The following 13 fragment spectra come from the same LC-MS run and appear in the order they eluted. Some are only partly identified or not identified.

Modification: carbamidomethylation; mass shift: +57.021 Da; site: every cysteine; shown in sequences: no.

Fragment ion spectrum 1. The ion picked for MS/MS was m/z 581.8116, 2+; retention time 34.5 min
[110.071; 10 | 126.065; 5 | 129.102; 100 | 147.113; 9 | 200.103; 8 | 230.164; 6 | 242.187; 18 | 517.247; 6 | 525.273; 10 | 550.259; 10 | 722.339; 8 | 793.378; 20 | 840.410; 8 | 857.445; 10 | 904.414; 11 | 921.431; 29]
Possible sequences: no peptide assigned

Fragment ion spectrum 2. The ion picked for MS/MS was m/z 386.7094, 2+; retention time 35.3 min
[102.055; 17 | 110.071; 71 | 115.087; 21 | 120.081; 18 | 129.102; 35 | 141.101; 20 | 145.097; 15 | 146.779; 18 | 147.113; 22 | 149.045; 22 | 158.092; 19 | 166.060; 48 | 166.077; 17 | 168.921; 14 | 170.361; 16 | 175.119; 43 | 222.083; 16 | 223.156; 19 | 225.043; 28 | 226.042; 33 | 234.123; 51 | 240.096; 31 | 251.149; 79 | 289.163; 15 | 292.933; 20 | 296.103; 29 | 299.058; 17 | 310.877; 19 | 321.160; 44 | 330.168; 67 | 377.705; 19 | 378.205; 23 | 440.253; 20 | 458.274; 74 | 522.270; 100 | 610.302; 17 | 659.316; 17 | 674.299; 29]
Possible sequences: unidentified

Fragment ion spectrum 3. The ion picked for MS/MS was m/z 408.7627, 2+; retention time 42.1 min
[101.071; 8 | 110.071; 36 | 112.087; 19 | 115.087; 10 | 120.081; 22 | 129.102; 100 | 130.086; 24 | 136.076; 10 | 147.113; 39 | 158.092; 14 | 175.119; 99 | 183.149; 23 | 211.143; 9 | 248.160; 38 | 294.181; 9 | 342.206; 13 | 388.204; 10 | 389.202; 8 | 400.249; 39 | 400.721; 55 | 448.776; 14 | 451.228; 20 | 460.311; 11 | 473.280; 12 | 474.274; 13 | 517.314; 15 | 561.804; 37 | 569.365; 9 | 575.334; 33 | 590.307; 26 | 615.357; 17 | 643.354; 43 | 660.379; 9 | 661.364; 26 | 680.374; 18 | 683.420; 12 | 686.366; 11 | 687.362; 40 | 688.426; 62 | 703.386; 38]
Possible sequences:
- KLDLVTK 0.90
Assignments:
129.102 y1-H2O
130.086 y1-NH3
147.113 y1
248.160 y2
400.249 precursor-NH3++
460.311 y4
569.365 b5
575.334 y5
688.426 y6

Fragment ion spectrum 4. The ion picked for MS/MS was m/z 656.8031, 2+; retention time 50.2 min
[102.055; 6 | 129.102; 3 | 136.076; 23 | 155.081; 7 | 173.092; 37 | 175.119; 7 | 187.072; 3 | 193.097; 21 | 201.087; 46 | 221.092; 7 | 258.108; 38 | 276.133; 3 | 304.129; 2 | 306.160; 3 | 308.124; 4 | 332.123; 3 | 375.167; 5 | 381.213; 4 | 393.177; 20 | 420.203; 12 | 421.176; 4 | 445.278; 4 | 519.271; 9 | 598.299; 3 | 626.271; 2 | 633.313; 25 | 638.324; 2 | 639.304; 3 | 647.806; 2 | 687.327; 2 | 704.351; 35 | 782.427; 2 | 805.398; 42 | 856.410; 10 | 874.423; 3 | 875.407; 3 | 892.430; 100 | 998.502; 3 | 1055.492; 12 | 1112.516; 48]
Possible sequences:
- EAGYEVVGAMMR 0.45
Assignments:
102.055 a1
136.076 imm(Y)
173.092 a2
175.119 y1
193.097 GY-CO internal
201.087 b2
221.092 GY internal
258.108 b3
306.160 y2
393.177 a4
421.176 b4
647.806 precursor-H2O++
874.423 y8-H2O
875.407 y8-NH3
892.430 y8
1055.492 y9
1112.516 y10

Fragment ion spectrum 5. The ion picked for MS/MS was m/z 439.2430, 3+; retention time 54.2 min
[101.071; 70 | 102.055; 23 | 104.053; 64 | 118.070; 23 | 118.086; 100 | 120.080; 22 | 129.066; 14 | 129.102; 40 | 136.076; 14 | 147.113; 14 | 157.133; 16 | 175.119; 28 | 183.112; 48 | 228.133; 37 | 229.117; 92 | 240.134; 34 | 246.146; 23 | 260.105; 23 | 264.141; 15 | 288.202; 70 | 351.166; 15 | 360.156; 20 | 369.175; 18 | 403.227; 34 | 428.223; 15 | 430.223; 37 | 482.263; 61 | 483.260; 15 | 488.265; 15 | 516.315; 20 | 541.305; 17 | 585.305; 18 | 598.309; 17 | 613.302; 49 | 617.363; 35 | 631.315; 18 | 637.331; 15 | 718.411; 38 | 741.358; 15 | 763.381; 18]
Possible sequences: unassigned

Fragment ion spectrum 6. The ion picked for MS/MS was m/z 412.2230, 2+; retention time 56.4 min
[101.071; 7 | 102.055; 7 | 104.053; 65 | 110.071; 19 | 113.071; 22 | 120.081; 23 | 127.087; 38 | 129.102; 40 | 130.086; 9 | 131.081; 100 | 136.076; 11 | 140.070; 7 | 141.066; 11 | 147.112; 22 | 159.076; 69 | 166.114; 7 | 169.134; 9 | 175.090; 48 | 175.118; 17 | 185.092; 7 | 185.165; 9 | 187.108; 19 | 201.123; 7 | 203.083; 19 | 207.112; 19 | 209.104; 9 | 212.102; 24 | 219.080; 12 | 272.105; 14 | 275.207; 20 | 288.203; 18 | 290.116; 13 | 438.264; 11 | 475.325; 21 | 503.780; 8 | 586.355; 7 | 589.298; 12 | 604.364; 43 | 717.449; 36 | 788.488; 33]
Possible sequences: unassigned

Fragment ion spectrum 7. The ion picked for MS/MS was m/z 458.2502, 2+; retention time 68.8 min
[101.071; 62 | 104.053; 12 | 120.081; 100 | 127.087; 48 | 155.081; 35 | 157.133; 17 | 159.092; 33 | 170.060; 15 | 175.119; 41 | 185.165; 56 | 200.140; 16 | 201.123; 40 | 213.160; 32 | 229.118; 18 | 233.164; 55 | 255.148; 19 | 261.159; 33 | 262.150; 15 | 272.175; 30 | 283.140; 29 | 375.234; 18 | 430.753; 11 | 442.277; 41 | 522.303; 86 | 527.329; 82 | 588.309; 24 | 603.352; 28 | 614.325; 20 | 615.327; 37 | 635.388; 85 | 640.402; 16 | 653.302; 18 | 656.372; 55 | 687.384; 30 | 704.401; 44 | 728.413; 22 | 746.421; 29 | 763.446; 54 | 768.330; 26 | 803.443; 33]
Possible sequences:
- DLVNDAIR 0.60
Assignments:
175.119 y1
201.123 a2
229.118 b2
588.309 y5
687.384 y6

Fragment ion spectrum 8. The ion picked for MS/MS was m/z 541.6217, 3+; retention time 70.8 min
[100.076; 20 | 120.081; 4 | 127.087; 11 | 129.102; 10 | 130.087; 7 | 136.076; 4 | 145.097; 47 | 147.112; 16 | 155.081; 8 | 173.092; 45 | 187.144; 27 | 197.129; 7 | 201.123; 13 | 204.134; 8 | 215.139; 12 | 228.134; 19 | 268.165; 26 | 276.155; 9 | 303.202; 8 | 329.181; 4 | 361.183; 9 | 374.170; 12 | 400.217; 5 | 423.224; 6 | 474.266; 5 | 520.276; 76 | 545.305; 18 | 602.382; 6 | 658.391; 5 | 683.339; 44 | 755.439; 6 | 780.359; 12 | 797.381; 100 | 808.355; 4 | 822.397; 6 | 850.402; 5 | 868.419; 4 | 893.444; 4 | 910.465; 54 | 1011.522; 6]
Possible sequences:
- DIVNHTSTPIALGER 0.90
Assignments:
201.123 a2
361.183 y3
474.266 y4
545.305 y5
658.391 y6
755.439 y7
850.402 b8-H2O
868.419 b8
Apparently also in the isolation window: ATINYPFEK, 2+, precursor 541.78. Ions: y1 147.112, b2 173.092, y2 276.155, b4 400.217, y3 423.224, y4 520.276, y5 683.339, y6 797.381, y7 910.465

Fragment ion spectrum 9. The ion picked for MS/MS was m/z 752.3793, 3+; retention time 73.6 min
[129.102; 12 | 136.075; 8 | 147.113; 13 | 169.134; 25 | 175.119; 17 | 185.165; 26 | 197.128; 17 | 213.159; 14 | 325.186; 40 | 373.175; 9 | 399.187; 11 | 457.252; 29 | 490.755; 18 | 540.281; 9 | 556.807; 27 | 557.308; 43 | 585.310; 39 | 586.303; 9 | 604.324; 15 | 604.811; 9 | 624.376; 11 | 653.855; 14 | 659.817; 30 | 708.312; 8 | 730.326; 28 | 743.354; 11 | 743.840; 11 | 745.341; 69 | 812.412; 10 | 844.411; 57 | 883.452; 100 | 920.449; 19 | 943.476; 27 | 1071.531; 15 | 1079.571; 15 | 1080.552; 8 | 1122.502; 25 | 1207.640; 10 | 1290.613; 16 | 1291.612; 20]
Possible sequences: unassigned

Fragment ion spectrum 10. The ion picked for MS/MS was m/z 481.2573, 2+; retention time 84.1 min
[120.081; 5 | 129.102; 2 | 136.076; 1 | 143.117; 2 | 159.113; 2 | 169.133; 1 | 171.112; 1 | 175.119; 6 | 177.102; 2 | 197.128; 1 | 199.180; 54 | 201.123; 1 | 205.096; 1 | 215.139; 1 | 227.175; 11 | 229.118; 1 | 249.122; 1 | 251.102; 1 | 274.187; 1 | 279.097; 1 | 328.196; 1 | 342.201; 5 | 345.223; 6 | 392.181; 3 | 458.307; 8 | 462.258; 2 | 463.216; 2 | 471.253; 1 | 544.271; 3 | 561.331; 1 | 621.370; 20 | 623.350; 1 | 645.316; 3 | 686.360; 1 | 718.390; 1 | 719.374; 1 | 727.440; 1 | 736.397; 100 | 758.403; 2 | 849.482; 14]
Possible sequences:
- KDMELAVR 0.80
Assignments:
175.119 y1
274.187 y2
328.196 y3-NH3
345.223 y3
458.307 y4
718.390 y6

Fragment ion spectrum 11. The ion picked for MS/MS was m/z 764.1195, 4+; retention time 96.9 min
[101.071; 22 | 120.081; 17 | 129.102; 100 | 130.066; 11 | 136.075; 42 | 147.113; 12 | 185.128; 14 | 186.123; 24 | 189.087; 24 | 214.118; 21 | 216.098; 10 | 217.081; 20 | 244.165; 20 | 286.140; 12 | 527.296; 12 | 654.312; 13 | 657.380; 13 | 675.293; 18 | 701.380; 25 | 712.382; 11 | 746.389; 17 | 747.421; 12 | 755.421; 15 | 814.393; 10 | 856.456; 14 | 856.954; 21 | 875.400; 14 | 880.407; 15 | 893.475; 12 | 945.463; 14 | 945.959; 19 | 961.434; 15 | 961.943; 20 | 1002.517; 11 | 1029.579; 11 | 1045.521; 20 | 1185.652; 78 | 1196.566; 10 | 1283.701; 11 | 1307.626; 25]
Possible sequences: unknown

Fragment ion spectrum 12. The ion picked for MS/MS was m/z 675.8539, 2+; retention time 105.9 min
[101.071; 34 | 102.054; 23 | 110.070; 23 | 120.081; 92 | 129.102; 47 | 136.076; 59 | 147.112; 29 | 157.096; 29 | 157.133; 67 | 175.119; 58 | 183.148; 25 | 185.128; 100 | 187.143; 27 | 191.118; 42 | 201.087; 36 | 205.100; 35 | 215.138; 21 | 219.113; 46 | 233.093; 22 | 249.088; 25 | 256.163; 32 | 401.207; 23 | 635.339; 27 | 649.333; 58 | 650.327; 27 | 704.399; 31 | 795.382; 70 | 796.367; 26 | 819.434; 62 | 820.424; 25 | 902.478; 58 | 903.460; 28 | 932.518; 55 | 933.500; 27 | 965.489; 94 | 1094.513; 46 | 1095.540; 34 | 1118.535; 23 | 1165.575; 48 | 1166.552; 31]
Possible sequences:
- AFAELGLPDYVR 0.90
- LAAEGLCELFAR via the M+1 peak 0.05
Assignments, taking the likeliest candidate:
102.054 imm(E)
120.081 imm(F)
136.076 imm(Y)
175.119 y1
191.118 a2
219.113 b2
649.333 y5
819.434 y7
932.518 y8

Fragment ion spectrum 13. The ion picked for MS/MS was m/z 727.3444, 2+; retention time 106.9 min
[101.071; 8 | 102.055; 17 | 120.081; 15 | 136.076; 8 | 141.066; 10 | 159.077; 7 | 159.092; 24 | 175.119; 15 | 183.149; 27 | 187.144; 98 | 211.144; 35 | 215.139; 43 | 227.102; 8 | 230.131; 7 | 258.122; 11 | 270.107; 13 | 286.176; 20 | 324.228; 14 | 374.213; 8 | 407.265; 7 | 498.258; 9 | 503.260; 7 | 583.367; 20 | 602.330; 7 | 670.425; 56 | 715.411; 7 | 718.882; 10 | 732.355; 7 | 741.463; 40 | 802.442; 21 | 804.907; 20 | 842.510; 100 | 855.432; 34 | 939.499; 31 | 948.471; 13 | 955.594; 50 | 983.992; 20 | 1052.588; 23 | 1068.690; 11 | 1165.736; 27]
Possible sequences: not identified
Several fragments fit a peptide of similar m/z: TIAWTGDGNNVLHSLVEGAAR, 3+, precursor 727.70. Ions: y1 175.119, b2 215.139, b3 286.176, y4 374.213, y5 503.260, y6 602.330, y7 715.411, y8 802.442, y9 939.499, y10 1052.588

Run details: A ground-truth metaproteomics dataset built to benchmark statistical methods for differential protein abundance. Six microbes were grown in biological quadruplicate under one or two conditions (temperature, light, medium, or closely related strains) and their peptides were mixed at defined ratios into three background matrices (mouse feces, sterile corn root, gnotobiotic mouse feces), giving 13 mixes of different complexity in quadruplicate; pure cultures were also measured. Digestion of the proteins employed trypsin. The measurements used Orbitrap Exploris 480 as the mass spectrometer and HCD for fragmentation.